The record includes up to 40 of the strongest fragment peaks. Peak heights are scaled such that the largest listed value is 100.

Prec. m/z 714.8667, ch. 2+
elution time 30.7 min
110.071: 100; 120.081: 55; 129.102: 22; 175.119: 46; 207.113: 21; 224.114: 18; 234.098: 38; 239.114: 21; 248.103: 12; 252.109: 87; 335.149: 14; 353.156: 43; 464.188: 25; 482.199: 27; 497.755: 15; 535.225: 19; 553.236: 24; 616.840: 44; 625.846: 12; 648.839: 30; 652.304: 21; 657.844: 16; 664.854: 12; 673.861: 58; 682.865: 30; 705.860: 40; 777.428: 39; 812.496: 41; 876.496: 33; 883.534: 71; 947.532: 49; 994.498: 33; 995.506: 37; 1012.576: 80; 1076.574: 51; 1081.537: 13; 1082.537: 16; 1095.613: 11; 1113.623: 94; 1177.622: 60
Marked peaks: 110.071 H immonium; 175.119 y1; 224.114 a3; 234.098 b3-H2O; 239.114 internal HT; 252.109 b3; 335.149 b4-H2O; 353.156 b4; 464.188 b5-H2O; 482.199 b5; 535.225 b6-H2O; 553.236 b6; 625.846 y11-CH4SO^2; 648.839 y11-H2O^2; 652.304 b7; 657.844 y11^2; 682.865 prec-CH4SO^2; 705.860 prec-H2O^2; 777.428 y6; 812.496 y7-CH4SO; 876.496 y7; 883.534 y8-CH4SO; 947.532 y8; 1012.576 y9-CH4SO; 1076.574 y9; 1113.623 y10-CH4SO; 1177.622 y10
Candidate: GGHTEAVTM[Oxidation]LLQR
How sure: confident, 99%
Theoretical neutral mass: 1427.7191 Da | Explained intensity: 76% | Bonds covered: 7 of 12 | Protein match: 60 kDa lysophospholipase (ASPG, Q86U10) | Taxon: Homo sapiens | Precursor neutral mass: 1427.719 Da | Order taken from the database: T8-Q12

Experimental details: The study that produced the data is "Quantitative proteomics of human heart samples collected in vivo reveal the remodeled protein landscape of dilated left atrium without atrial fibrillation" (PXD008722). Species sampled: Homo sapiens. The sample: material: right atrium biopsy; clinical group: mitral valve regurgitation; fraction: 12. enzyme=trypsin. Acquisition: HCD on Q Exactive.